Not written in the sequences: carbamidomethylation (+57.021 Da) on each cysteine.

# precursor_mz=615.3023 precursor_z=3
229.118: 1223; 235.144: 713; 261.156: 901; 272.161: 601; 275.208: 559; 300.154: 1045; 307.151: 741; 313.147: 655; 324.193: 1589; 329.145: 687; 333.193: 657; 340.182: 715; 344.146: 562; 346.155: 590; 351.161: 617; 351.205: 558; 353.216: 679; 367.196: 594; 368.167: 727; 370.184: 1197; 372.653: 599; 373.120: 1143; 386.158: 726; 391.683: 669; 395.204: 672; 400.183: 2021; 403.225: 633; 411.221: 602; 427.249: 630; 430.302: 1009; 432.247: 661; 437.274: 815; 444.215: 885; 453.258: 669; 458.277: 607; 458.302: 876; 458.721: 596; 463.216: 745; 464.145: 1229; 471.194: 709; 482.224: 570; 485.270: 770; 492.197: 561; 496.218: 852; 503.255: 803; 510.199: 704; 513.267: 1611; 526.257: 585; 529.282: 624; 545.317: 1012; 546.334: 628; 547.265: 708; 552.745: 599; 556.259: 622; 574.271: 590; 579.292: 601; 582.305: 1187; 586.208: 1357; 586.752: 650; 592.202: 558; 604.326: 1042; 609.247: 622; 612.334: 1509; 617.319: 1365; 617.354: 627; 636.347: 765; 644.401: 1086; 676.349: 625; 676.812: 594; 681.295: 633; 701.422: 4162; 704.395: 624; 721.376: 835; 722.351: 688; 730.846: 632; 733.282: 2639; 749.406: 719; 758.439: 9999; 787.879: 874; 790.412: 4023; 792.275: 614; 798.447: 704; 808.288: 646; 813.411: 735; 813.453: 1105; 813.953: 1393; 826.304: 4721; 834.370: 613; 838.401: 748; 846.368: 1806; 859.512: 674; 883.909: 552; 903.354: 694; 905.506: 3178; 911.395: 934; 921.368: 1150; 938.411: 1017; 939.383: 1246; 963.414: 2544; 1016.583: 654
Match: FSQM(ox)NSDLFGGVDAIVK - 90%
Chemical formula: C81H126N20O27S
Precursor mass error: +1.6 ppm
Matched intensity: 31%
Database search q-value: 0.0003
Precursor neutral mass: 1842.885 Da
Stretches of unproven order: F1-M4, N5-D7, V12-D13, A14-K17
Fragment annotation:
430.30 → y4
644.40 → y6
701.42 → y7
758.44 → y8
905.51 → y9
453.26 → y9++
510.20 → b4
826.30 → b7
939.38 → b8
492.20 → b4-H2O
808.29 → b7-H2O
921.37 → b8-H2O
911.40 → a8
300.15 → int. DAI
329.15 → int. GGVD
463.22 → int. SDLF
464.15 → int. M(ox)NSD

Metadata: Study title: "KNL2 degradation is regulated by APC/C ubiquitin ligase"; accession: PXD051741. Sampled organism(s): Arabidopsis thaliana. Conditions of this sample: extract: IgG bead affinity purification, in-gel tryptic digest. Digested with trypsin. The mass spectrometer was maXis.